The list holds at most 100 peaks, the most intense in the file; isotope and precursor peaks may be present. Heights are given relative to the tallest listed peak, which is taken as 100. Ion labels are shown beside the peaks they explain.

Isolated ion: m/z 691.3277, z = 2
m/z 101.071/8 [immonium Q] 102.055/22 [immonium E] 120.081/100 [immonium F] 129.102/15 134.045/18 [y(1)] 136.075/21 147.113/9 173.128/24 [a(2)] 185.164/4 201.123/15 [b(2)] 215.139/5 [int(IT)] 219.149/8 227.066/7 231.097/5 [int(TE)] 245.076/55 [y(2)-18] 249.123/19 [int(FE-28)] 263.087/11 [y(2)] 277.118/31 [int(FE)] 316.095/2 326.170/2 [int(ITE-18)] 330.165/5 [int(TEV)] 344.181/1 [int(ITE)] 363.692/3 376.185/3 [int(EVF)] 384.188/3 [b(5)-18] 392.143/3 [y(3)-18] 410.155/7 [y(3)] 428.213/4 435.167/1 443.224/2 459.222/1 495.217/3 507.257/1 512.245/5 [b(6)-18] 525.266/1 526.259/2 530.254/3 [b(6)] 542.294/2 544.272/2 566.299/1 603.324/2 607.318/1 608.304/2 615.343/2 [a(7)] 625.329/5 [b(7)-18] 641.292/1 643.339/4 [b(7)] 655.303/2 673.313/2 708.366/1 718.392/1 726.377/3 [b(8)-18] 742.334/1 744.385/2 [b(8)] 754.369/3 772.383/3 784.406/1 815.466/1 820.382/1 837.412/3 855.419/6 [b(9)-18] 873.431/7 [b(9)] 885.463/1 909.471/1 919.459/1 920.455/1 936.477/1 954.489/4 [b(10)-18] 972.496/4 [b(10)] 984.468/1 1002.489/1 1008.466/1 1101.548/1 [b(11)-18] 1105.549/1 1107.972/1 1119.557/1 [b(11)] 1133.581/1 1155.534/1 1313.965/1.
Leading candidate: TVGSGQITEVFED [99%]
Chemical formula: C59H92N14O24; Monoisotopic mass: 1380.6409 Da; Order not shown by the fragments: T1-V2, G3-Q6

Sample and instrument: Proteolysis: trypsin. These spectra were measured on Q Exactive HF.